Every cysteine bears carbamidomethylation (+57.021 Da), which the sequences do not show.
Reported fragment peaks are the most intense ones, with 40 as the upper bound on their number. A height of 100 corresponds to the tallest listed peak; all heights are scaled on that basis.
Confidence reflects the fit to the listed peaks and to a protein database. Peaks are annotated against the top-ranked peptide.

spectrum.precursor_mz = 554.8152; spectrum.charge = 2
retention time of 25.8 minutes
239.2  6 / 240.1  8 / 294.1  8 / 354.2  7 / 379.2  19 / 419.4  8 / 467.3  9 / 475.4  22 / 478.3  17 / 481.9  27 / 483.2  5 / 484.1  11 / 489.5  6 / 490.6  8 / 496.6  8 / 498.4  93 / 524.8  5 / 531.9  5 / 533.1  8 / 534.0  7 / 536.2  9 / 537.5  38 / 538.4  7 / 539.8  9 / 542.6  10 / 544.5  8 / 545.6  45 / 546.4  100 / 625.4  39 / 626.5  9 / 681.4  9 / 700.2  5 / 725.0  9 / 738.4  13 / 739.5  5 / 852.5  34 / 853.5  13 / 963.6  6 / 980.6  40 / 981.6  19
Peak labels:
379.2,y3
478.3,y4
625.4,y5
738.4,y6
852.5,y7
980.6,y8
963.6,y8-17
239.2,b2-18
240.1,b2-17
354.2,b3-17
467.3,b4-17
545.6,prec-18^2+
626.5,y5 isotope
739.5,y6 isotope
853.5,y7 isotope
981.6,y8 isotope
Possible sequences:
- KQNLFVFGR [0.99]
Molecular formula: C52H81N15O12 | Theoretical neutral mass: 1107.6189 Da | Protein: rRNA adenine N(6)-methyltransferase (Tb10.70.3680, Q38BN0) | Taxon: Trypanosoma brucei | Residues the ladder does not order: F7-R9

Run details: The biological source of the sample is Trypanosoma brucei brucei TREU927. Experimental condition: strain: TREU927; material: affinity-purified mitoribosomal small subunit assembly intermediate. Cleavage enzyme: trypsin. Acquired on LTQ Orbitrap Elite. Expect fragment mass errors of up to 0.5 m/z.